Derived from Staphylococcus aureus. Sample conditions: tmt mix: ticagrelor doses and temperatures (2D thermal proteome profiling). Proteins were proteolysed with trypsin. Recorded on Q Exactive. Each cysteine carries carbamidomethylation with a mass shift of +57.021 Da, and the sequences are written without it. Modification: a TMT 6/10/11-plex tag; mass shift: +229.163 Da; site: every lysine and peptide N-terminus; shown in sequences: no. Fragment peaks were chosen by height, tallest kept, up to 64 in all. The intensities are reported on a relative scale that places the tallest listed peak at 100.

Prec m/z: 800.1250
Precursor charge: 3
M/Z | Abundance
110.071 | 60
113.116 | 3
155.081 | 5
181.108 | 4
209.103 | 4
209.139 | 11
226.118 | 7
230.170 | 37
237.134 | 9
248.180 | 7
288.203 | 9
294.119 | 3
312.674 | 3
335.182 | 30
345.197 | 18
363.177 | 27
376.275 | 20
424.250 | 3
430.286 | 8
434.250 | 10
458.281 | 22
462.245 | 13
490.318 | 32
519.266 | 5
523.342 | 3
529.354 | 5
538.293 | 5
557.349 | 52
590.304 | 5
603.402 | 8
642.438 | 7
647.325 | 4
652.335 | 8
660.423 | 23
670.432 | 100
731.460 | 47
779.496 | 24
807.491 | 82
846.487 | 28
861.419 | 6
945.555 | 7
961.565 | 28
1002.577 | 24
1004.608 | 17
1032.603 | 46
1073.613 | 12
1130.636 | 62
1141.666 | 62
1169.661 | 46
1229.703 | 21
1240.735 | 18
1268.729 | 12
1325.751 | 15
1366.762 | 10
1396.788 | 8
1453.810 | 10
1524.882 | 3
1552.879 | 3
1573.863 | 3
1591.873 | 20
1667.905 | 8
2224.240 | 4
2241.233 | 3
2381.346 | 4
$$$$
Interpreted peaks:
  376.275 y1 +K
  490.318 y2 +N
  603.402 y3 +I
  660.423 y4 +G
  731.460 y5 +A
  846.487 y6 +D
  945.555 y7 +V
  1002.577 y8 +G
  1073.613 y9 +A
  1130.636 y10 +G
  1229.703 y11 +V
  1366.762 y12 +H
  1591.873 y15 +PGA
  345.197 b1 +D
  458.281 b2 +I
  557.349 b3 +V
  670.432 b4 +L
  807.491 b5 +H
  961.565 b7 +PG
  1032.603 b8 +A
  1169.661 b9 +H
  1268.729 b10 +V
  1325.751 b11 +G
  1396.788 b12 +A
  1453.810 b13 +G
  1552.879 b14 +V
  1667.905 b15 +D
  1573.863 y15-H2O
  430.286 a2
  529.354 a3
  642.438 a4
  779.496 a5
  1004.608 a8
  1141.666 a9
  1240.735 a10
  1524.882 a14
  155.081 PG internal
  181.108 AH-CO internal
  209.103 AH internal
  209.139 HV-CO internal
  226.118 PGA internal
  237.134 HV internal
  363.177 HPGA internal
  462.245 PGAHV internal
  519.266 PGAHVG internal
  110.071 immonium H
  230.170 whole tag
Candidates: {"DIVLHPGAHVGAGVDAGINK": "very strong, 99%"}
Modifications: only the fixed ones
Theoretical neutral mass: 2397.3534 Da
Precursor error: -0.1 ppm
Intensity explained: 91%
Bond coverage: 18 of 19
Source protein: Probable endonuclease 4 (nfo, P63537)
Location: 105-124
Taxon: Staphylococcus aureus
Observed mass: 2397.353 Da